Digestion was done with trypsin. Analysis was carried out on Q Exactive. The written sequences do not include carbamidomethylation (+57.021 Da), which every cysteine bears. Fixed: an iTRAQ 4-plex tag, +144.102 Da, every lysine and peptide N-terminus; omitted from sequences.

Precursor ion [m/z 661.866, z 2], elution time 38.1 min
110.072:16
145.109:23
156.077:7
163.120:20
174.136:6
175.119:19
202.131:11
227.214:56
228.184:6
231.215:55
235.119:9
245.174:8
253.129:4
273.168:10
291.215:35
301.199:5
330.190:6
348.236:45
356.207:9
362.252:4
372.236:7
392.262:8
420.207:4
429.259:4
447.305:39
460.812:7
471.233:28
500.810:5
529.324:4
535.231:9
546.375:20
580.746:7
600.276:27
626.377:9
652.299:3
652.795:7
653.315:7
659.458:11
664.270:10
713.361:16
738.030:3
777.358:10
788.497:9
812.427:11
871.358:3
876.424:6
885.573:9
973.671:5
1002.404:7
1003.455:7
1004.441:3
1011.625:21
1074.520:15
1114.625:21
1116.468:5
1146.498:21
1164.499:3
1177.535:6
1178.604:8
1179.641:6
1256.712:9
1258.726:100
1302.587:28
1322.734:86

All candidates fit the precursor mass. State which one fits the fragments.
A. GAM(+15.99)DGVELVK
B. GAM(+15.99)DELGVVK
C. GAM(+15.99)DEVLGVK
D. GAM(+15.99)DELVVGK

Best fit: D
Matches (b and y ions) = 6 for A, 10 for B, 10 for C and 13 for D.

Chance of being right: 99%
Labelled peaks:
* 291.215 = y1
* 348.236 = y2
* 447.305 = y3
* 546.375 = y4
* 659.458 = y5
* 788.497 = y6
* 202.131 = b1
* 273.168 = b2
* 420.207 = b3
* 535.231 = b4
* 664.270 = b5
* 777.358 = b6
* 876.424 = b7
* 356.207 = b3-CH4SO
* 471.233 = b4-CH4SO
* 600.276 = b5-CH4SO
* 713.361 = b6-CH4SO
* 812.427 = b7-CH4SO
* 174.136 = a1
* 245.174 = a2
* 145.109 = tag ion